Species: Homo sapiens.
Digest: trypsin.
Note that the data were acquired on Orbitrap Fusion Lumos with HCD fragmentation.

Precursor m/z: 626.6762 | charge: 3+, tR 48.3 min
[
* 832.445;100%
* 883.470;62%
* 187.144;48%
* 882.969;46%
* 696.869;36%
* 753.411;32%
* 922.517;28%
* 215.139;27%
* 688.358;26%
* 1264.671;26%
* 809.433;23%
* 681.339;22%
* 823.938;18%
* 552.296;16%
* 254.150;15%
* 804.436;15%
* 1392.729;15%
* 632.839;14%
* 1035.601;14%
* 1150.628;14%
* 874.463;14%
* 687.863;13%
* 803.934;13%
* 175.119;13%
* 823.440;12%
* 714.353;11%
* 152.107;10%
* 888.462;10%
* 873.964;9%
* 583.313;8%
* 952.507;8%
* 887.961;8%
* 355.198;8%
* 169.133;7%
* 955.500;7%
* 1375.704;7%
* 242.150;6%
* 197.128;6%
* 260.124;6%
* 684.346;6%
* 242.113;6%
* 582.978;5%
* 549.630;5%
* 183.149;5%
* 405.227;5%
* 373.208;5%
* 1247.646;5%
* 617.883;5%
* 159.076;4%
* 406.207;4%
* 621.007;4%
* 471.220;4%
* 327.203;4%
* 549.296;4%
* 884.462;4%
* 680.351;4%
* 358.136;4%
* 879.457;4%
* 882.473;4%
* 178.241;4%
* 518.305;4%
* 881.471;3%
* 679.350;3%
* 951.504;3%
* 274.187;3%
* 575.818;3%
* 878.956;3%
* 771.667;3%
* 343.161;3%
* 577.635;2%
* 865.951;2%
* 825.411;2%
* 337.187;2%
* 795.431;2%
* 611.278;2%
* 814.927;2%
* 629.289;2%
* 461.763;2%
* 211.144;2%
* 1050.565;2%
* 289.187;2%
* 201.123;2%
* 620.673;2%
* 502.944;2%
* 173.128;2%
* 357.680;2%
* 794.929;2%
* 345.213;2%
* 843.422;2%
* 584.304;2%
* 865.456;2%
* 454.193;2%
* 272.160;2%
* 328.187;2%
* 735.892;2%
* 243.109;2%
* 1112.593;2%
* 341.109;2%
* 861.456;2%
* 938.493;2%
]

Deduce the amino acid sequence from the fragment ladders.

Since the precursor at m/z 626.6762 has charge 3+, its neutral mass is 1877.007 Da.

y series, C-terminal residue first, counted from water plus a proton (19.018):
y1 175.119: +156.101 = R
y2 274.187: +99.068 = V
y3 405.227: +131.040 = M
y4 552.296: +147.069 = F
y5 681.339: +129.043 = E
y6 809.433: +128.094 = K
y7 922.517: +113.084 = L/I
y8 1035.601: +113.084 = L/I
y9 1150.628: +115.027 = D
y10 1264.671: +114.043 = N
y11 1392.729: +128.058 = Q
Whole peptide (MH+) minus the last y ion: 485.29 = a gap, left open

Series: b; read from: N-terminus; start: a proton (1.007):
b2 215.139: +214.132 = a gap, perhaps L/I + T
b3 272.160: +57.021 = G
b4 373.208: +101.048 = T
b 843.422: +470.214 = a gap, left open

Given the precursor mass, the b ion at 373.208 and the y ion at 1392.729 break bonds that are 113.08 apart: L/I

Partial sequence: <gap 214.132>GTLQNDLLKEFMVR. Any L could be I.

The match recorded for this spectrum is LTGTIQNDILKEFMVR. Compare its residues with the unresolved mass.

214.132 Da is LT, whose residues add up to 214.132.
The peptide's calculated mass is 1877.008 Da.

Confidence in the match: 99%
Marked peaks:
y1	175.119
y2	274.187
y3	405.227
y4	552.296
y5	681.339
y6	809.433
y7	922.517
y7^2	461.763
y8	1035.601
y8^2	518.305
y9	1150.628
y9^2	575.818
y10	1264.671
y10^2	632.839
y11	1392.729
y11^2	696.869
y12^2	753.411
y13^2	803.934
y14^2	832.445
y15^2	882.969
b2	215.139
b3	272.160
b4	373.208
b8	843.422
y10-NH3	1247.646
y11-NH3	1375.704
y11-H2O^2	687.863
y11-NH3^2	688.358
y13-H2O^2	794.929
y14-H2O^2	823.440
y14-NH3^2	823.938
y15-H2O^2	873.964
y15-NH3^2	874.463
b2-H2O	197.128
b3-H2O	254.150
b4-H2O	355.198
b8-H2O	825.411
b9-H2O	938.493
a2	187.144
a4	345.213
parent-H2O^3	620.673
parent-NH3^3	621.007
internal-TG	159.076
internal-TGT-H2O	242.113
internal-IQ	242.150
internal-QN	243.109
internal-TGT	260.124
internal-NDI	343.161
internal-QND	358.136
internal-IQND	471.220
y13-H2O^2 M+1	795.431
y13^2 M+1	804.436
y15^2 M+1	883.470